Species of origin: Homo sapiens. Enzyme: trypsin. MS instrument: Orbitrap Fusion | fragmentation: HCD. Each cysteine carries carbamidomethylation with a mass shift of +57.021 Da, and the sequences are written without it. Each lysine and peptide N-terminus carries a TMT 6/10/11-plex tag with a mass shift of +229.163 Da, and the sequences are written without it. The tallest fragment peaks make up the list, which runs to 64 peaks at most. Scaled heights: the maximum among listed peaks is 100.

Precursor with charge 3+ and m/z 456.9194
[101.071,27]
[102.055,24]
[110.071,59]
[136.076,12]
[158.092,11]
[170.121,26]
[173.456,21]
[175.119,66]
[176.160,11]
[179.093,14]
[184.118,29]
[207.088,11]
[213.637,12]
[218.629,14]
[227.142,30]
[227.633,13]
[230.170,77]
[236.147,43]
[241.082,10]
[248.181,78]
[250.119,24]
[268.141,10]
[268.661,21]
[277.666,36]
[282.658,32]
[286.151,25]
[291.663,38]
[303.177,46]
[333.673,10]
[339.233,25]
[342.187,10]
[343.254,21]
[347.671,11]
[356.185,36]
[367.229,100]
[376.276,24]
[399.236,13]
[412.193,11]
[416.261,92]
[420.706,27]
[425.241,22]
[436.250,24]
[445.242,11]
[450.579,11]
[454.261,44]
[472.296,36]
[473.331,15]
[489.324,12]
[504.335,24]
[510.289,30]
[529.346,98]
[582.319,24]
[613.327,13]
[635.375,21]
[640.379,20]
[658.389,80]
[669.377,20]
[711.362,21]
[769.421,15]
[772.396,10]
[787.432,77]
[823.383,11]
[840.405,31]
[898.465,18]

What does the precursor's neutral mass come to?
The expression (m/z − 1.00728) × 3 evaluates to 1367.736 Da.

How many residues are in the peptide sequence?
9 amino acid residues.

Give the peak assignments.
367.229 is b1, 529.346 is y4, 416.261 is y3, 658.389 is y5, 230.170 is whole tag, 787.432 is y6, 175.119 is y1, 110.071 is Imm-H, 303.177 is y2, 454.261 is b2, 291.663 is b3++, 356.185 is b4++, 282.658 is b3-H2O++, 840.405 is b5, 184.118 is b1++, 101.071 is Imm-Q, 420.706 is b5++, 286.151 is y2-NH3, 339.233 is a1, 102.055 is Imm-E, 436.250 is b2-H2O, 582.319 is b3, 711.362 is b4, 640.379 is y5-H2O, 898.465 is y7-NH3, 769.421 is y6-H2O, 218.629 is b2-H2O++, 227.633 is b2++, 399.236 is y3-NH3, 412.193 is b5-NH3++, 823.383 is b5-NH3, 347.671 is b4-NH3++, 158.092 is y1-NH3

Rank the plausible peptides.
HSQEELLQR
Certainty: firm
Next best: -

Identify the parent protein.
Enhancer of mRNA-decapping protein 4 (EDC4, Q6P2E9), residues 966 to 974.

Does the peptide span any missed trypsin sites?
No.